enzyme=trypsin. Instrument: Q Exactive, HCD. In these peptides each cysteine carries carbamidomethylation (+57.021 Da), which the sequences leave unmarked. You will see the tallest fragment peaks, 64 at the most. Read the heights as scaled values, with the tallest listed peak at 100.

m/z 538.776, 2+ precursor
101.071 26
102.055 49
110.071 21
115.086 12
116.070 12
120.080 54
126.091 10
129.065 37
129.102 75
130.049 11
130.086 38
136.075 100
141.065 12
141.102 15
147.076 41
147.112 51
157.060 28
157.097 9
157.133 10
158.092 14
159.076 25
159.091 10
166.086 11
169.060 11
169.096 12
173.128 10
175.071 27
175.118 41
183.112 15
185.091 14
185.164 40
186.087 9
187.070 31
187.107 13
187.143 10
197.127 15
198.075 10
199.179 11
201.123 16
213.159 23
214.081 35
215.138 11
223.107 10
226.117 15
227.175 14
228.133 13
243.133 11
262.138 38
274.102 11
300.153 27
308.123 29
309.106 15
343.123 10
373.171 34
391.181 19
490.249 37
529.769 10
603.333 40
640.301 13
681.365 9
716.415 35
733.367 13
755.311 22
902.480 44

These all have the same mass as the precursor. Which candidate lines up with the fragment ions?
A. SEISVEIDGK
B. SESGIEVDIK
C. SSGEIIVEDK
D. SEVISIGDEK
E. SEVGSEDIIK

The answer is C.

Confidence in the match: 0.99
Explained peaks:
102.055 → imm(E)
129.102 → y(1)-H2O
130.086 → y(1)-NH3
147.076 → a(2)
147.112 → y(1)
157.060 → b(2)-H2O
175.071 → b(2)
214.081 → b(3)-H2O
262.138 → y(2)
274.102 → SGE internal
300.153 → GEI internal
343.123 → b(4)-H2O
373.171 → y(3)-H2O
391.181 → y(3)
490.249 → y(4)
529.769 → parent-H2O++
603.333 → y(5)
716.415 → y(6)
902.480 → y(8)